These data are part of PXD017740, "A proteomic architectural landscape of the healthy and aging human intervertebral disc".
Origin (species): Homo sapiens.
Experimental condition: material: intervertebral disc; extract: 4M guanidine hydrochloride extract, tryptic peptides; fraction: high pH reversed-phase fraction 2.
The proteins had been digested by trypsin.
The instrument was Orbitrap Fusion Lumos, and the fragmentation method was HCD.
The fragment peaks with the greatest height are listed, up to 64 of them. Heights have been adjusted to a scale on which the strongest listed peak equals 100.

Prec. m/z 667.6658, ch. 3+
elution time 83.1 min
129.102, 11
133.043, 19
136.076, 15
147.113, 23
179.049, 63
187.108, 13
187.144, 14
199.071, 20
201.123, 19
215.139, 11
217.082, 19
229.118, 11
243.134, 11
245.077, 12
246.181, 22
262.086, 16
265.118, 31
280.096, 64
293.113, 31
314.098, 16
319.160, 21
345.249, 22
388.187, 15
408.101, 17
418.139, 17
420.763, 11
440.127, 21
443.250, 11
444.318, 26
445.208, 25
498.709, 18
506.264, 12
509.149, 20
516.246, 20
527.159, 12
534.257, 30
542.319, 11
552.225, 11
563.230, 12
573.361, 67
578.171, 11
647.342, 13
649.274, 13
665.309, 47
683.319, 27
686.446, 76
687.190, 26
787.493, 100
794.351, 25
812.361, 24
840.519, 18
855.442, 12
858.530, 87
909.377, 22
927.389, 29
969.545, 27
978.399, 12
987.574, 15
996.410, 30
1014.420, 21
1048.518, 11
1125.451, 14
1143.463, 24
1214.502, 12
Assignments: y1 147.11 | y2 246.18 | y3 345.25 | y4 444.32 | y5 573.36 | y6 686.45 | y7 787.49 | y8 858.53 | y9 987.57 | b2 229.12 | b6 683.32 | b7 812.36 | b8 927.39 | b9 1014.42 | b10 1143.46 | b11 1214.50 | y1-H2O 129.10 | y8-H2O 840.52 | y8-H2O 2+ 420.76 | b5-H2O 552.23 | b6-H2O 665.31 | b7-H2O 794.35 | b8-H2O 909.38 | b9-H2O 996.41 | b9-H2O 2+ 498.71 | b10-H2O 1125.45 | b10-H2O 2+ 563.23 | b12-H2O 2+ 649.27 | a2 201.12 | int. TL-CO 187.14 | int. SE-H2O 199.07 | int. TL 215.14 | int. SE 217.08 | int. IE 243.13 | int. ED 245.08 | int. TLEV 443.25
Proposed peptide: EVM(ox)HGIEDSEATLEVVVK (confidence 95%) / EVMH(ox)GIEDSEATLEVVVK (confidence 5%)
The doubt is over which residue is modified.
Chemical formula: C85H141N21O32S | Precursor mass error: -0.8 ppm | Matched intensity: 61% | Backbone bonds with an ion: 13 of 17 | Source protein: Aggrecan core protein (ACAN, P16112) | Location: 134-151 | Peptide ends: one end was not made by the enzyme | Order taken from the database: E1-V2, M3-I6